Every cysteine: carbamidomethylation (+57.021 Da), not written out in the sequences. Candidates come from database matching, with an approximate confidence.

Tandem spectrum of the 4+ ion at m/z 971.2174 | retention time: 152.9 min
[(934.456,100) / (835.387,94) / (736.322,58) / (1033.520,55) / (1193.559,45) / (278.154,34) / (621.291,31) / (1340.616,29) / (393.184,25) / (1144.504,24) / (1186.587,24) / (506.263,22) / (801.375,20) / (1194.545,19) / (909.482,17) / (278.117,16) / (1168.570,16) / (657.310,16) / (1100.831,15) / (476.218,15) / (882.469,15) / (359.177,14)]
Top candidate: IEISNDELDDLVIARPDGTPTYNFCVVVDDLDMK
Match probability: 90%
Modifications: only the fixed ones
Elemental formula: C168H265N41O60S2
Precursor error: +0.5 ppm
Share of listed intensity explained: 80%
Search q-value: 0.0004
Protein match: Glutamate--tRNA ligase (gltX, Q1LLF7)
Location: 166-199
Species: Cupriavidus metallidurans
Order not shown by the fragments: I1-E7, L8-D10, L11-N23, M33-K34
Annotation: y2 (278.154), internal CVV (359.177), y3 (393.184), internal PTYN (476.218), y4 (506.263), y5 (621.291), y6 (736.322), b7 (801.375), y7 (835.387), y8 (934.456), y9 (1033.520), b10 (1144.504), y10 (1193.559), y11 (1340.616)

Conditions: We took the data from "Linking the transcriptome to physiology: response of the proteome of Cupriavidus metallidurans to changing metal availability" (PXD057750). Sample source (organism): Cupriavidus metallidurans CH34. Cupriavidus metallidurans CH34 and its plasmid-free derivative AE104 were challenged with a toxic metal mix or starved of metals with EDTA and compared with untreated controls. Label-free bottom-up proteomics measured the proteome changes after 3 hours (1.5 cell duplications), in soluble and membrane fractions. Conditions of this sample: medium: Tris-buffered mineral salt medium with sodium gluconate. Digest: trypsin. Acquisition details: instrument Orbitrap Exploris 480, fragmentation HCD.